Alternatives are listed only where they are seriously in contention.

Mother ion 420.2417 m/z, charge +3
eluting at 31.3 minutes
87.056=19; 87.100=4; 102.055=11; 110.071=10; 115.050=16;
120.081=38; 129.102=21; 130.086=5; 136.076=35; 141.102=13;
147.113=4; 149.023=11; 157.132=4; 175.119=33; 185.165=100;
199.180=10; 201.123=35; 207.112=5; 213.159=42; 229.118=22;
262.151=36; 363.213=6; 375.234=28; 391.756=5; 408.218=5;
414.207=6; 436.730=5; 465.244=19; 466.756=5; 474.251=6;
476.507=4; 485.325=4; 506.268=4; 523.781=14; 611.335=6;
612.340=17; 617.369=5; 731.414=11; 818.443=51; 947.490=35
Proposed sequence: VLVESNK[GG]ISR
Confidence: 0.99
Formula: C53H95N17O18
Calculated mass: 1257.7041 Da
Cleavages seen: 8 of 9
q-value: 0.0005
From protein: Copper-transporting ATPase 1 (Atp7a, Q64430)
Protein positions: 1052-1061
Measured neutral mass: 1257.703 Da
Order taken from the database: V1-L2
Labelled peaks:
  175.119 y1
  262.151 y2
  375.234 y3
  617.369 y4
  731.414 y5
  818.443 y6
  947.490 y7
  474.251 y7^2
  523.781 y8^2
  213.159 b2
  465.244 y7-H2O^2
  185.165 a2
  201.123 IS internal
  229.118 VE internal
  87.056 immonium N
  102.055 immonium E

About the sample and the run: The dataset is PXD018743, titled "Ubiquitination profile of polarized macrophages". Sample source (organism): Mus musculus. Sample conditions: material: macrophages; treatment: vehicle (PBS); extract: K-ε-GG ubiquitin remnant peptide enrichment. Enzyme used for proteolysis: trypsin. Mass spectrometer Q Exactive, fragmentation HCD.